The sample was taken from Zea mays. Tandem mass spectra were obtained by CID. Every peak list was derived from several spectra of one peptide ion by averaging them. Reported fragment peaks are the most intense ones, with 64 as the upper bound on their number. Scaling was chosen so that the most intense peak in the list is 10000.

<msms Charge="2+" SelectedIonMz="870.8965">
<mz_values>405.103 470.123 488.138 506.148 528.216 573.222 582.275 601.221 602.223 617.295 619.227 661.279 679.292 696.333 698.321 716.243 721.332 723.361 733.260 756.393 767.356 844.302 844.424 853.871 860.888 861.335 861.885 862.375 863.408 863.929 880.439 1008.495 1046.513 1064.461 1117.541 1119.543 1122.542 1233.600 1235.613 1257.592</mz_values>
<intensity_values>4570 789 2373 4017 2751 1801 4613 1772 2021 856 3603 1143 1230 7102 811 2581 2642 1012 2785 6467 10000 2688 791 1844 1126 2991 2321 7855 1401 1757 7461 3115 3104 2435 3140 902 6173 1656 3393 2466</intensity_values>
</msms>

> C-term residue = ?
K = lysine.

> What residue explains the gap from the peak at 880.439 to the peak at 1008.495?
A gap of 128.056 fits glutamine (Q), residue mass 128.059.

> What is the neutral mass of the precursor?
1739.778 Da, found by subtracting 1.00728 from the m/z and multiplying the difference by 2.

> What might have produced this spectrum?
C[Carbamidomethyl]DETLNQLANSFNSK [confident]

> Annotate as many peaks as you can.
405.103 → b3
488.138 → b4-H2O
506.148 → b4
582.275 → y5
601.221 → b5-H2O
619.227 → b5
679.292 → y6-NH3
696.333 → y6
716.243 → b6-NH3
733.260 → b6
767.356 → y7
844.302 → b7-NH3
861.335 → b7
861.885 → precursor-H2O^2+
862.375 → precursor-NH3^2+
863.408 → y8-NH3
880.439 → y8
1008.495 → y9
1122.542 → y10
1235.613 → y11

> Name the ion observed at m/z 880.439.
What appears at m/z 880.439 is y8, namely the last 8 residues (LANSFNSK), charge 1+.

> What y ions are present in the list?
y5, y6, y7, y8, y9, y10 and y11.

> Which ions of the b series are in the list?
b3, b4, b5, b6 and b7.

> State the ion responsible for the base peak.
The identity of the m/z 767.356 peak is y7: the last 7 residues (ANSFNSK), charge 1+.